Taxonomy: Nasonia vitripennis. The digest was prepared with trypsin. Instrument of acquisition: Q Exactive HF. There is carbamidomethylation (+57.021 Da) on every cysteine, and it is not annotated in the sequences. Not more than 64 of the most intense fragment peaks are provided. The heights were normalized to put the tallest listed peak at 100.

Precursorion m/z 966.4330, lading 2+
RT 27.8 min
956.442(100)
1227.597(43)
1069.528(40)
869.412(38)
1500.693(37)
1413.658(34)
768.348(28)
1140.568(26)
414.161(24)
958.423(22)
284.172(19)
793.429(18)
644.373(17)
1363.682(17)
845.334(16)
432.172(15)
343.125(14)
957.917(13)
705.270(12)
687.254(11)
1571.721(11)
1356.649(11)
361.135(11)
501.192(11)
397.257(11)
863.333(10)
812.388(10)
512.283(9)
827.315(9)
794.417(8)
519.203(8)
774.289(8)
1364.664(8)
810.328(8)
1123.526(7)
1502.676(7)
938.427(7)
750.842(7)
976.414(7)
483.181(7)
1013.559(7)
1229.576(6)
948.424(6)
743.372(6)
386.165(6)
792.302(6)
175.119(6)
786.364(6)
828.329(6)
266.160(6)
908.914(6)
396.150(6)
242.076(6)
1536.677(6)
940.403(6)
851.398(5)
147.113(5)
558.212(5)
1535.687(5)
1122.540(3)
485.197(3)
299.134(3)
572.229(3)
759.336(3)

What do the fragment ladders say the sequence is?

The uncharged mass of the precursor at m/z 966.4330 (2+) is 1930.851 Da.

For the y series, read from the C-terminus and start from water plus a proton (19.018):
y1 147.113: +128.095 = K
y2 284.172: +137.059 = H
y3 397.257: +113.085 = L/I
y4 512.283: +115.026 = D
y ion 812.388: +300.105 = a gap that may be H + Y, or N + W (this step gives no order)
y ion 869.412: +57.024 = G
y ion 956.442: +87.030 = S
y ion 1069.528: +113.086 = L/I
y ion 1140.568: +71.040 = A
y ion 1227.597: +87.029 = S
y ion 1356.649: +129.052 = E
y ion 1413.658: +57.009 = G
y ion 1500.693: +87.035 = S
y ion 1571.721: +71.028 = A
What remains between the final y ion and the whole peptide (MH+)? 360.14 = an unread stretch

b series from the N-terminal end, starting value H+ (1.007):
b ion 361.135: +360.128 = an unread stretch
b ion 432.172: +71.037 = A
b ion 519.203: +87.031 = S
b ion 705.270: +186.067 = a gap that may be W, or A + D, or E + G (this step gives no order)
b ion 792.302: +87.032 = S
b ion 863.333: +71.031 = A
b ion 976.414: +113.081 = L/I

Reading, N- to C-terminus: [360.128 Da]ASGESALSG[300.105 Da]DLHK (unresolved stretches are given as masses). Read L as L or I.

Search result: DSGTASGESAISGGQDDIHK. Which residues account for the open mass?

DSGT weighs 360.128, for the gap of 360.128.
GQD weighs 300.107, for the gap of 300.105.
Its calculated mass is 1930.850 Da, and the precursor gives 1930.851.

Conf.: very strong
Assignments: 147.113 y1, 284.172 y2, 397.257 y3, 512.283 y4, 812.388 y7, 869.412 y8, 956.442 y9, 1069.528 y10, 1140.568 y11, 1227.597 y12, 1356.649 y13, 1413.658 y14, 1500.693 y15, 750.842 y15++, 1571.721 y16, 786.364 y16++, 908.914 y19++, 361.135 b4, 432.172 b5, 519.203 b6, 705.270 b8, 792.302 b9, 863.333 b10, 976.414 b11, 266.160 y2-H2O, 851.398 y8-H2O, 938.427 y9-H2O, 1122.540 y11-H2O, 1123.526 y11-NH3, 242.076 b3-H2O, 343.125 b4-H2O, 414.161 b5-H2O, 501.192 b6-H2O, 558.212 b7-H2O, 687.254 b8-H2O, 774.289 b9-H2O, 845.334 b10-H2O, 948.424 a11, 957.917 prec-NH3++, 958.423 prec-NH3++ iso1